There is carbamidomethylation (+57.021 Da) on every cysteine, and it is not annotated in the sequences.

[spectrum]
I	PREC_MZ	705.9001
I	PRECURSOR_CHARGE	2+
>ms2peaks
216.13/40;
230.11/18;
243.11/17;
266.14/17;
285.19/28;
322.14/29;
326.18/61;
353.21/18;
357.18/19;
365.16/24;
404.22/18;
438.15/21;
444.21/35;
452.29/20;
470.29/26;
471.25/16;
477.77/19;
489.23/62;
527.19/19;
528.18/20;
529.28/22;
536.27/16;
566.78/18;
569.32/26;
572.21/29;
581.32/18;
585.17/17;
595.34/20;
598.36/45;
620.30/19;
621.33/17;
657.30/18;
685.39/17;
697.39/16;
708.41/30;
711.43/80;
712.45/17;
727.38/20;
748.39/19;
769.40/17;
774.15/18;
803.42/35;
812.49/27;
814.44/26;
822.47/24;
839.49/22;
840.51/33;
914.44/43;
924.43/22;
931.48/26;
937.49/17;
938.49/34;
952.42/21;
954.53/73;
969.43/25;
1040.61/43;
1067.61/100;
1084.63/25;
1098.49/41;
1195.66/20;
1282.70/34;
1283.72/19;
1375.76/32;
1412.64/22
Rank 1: no confident match
Observed mass: 1409.786 Da

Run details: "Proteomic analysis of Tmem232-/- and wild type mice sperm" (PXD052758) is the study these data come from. Origin (species): Mus musculus. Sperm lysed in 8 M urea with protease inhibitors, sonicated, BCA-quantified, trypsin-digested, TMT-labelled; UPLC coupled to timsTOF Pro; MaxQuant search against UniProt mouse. Conditions of this sample: material: sperm from caudal epididymis; time: 8 weeks old; multiplexed genotypes: Tmem232 knockout and wild type. Protease used: trypsin. Measured on timsTOF Pro. Fragments with a clear isotope pattern were recalculated as singly charged ions.